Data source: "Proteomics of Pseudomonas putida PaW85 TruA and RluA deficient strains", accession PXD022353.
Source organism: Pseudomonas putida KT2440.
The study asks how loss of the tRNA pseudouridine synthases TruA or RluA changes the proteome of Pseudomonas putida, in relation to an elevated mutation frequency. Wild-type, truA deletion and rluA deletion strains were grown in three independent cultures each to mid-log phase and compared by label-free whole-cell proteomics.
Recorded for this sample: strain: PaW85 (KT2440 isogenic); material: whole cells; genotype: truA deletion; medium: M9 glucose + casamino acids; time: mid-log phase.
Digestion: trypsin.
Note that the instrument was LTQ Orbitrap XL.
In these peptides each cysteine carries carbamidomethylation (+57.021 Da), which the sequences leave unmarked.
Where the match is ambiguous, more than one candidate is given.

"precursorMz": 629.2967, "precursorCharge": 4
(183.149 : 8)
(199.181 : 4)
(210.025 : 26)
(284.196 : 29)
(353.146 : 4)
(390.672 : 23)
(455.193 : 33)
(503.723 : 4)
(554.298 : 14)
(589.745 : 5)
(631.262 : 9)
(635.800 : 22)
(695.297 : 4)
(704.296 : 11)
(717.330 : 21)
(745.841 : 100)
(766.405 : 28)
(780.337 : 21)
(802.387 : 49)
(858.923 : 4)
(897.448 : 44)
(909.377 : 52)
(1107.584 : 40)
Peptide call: RGHNEADEPN[Deamidated]GTQPLMYQQISK
Est. probability: 0.40
Alternatives: anything else (0.60)
Neutral mass: 2513.158 Da
Labelled peaks:
766.405 y6
897.448 y7
1107.584 y9
554.298 y9++
780.337 b7
390.672 b7++
909.377 b8
455.193 b8++
503.723 b9++
589.745 b11++
704.296 b13++
858.923 y15-H2O++
631.262 b12-H2O++
695.297 b13-H2O++